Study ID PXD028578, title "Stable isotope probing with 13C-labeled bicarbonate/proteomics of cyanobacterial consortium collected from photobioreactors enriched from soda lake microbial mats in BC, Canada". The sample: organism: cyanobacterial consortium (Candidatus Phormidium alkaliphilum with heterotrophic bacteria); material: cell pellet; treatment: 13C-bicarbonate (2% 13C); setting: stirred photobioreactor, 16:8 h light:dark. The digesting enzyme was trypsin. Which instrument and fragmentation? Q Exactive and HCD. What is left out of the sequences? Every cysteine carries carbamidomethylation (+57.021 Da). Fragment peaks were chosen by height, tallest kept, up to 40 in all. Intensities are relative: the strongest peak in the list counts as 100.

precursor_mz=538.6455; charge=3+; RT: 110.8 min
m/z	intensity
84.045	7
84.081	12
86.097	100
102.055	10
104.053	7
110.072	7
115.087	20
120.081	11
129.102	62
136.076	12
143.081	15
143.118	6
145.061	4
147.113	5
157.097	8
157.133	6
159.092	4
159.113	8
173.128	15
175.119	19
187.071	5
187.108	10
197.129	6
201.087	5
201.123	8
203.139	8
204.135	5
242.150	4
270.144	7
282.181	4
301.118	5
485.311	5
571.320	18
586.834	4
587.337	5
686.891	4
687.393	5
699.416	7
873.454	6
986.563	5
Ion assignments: [(175.119, "y(1) +R"), (571.320, "y(5)"), (699.416, "y(6) +K"), (986.563, "y(9) +STV"), (586.834, "y(11) 2+ +SV"), (686.891, "y(13) 2+ +SL"), (143.081, "b(2) +AA"), (242.150, "b(3) +V"), (115.087, "a(2)"), (159.113, "int VS-CO"), (173.128, "int SL-CO"), (187.071, "int AD"), (187.108, "int VS"), (201.123, "int SL"), (282.181, "int PLA"), (84.081, "imm. K-NH3"), (86.097, "imm. L/I"), (587.337, "y(11) 2+ isotope"), (687.393, "y(13) 2+ isotope")]
ID: AAVSLSVSTVKPLADR
Confidence: 0.90
Modified residues: none | Matched intensity: 58% | Bonds covered: 7 of 15 | Precursor neutral mass: 1612.915 Da